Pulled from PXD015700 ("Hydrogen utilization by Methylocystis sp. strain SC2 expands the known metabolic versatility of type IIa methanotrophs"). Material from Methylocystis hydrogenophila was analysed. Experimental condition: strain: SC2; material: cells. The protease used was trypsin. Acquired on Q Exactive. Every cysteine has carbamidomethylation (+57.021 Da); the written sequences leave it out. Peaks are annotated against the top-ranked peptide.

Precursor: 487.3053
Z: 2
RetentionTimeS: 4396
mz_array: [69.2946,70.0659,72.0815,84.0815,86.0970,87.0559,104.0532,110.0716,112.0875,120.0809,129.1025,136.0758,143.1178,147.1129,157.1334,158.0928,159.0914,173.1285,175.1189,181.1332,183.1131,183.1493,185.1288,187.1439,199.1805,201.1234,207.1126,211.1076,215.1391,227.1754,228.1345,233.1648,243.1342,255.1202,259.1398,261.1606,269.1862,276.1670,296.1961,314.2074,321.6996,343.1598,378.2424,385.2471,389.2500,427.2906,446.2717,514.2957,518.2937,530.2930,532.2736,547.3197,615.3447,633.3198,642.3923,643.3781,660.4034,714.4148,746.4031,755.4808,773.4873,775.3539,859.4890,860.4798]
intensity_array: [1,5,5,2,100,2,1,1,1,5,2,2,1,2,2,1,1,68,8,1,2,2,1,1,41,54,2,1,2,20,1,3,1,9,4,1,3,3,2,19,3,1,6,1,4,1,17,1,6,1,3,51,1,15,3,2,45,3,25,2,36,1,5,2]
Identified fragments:
86.0970: imm. L/I
112.0875: imm. R-NH3
158.0928: y1-NH3
173.1285: a2
175.1189: y1
183.1131: b2-H2O
187.1439: int. LT-CO
201.1234: b2
215.1391: int. LT
259.1398: y2-NH3
276.1670: y2
296.1961: b3-H2O
314.2074: b3
321.6996: y6-H2O²⁺
378.2424: y7-H2O²⁺
385.2471: int. LLTG
389.2500: y3
427.2906: b4
446.2717: y4
530.2930: y5-NH3
547.3197: y5
642.3923: y6-H2O
643.3781: y6-NH3
660.4034: y6
755.4808: y7-H2O
773.4873: y7
Suggested sequence: SLLLTGLTR (confident)
Mods: none
Molecular formula: C43H80N12O13
Cleavages seen: 7 of 8
Order not shown by the fragments: S1-L2
Likely also present: LLIDELTR/2 at m/z 486.79, with b2 227.1754, y4 518.2937, y5 633.3198, y6 746.4031, y7 859.4890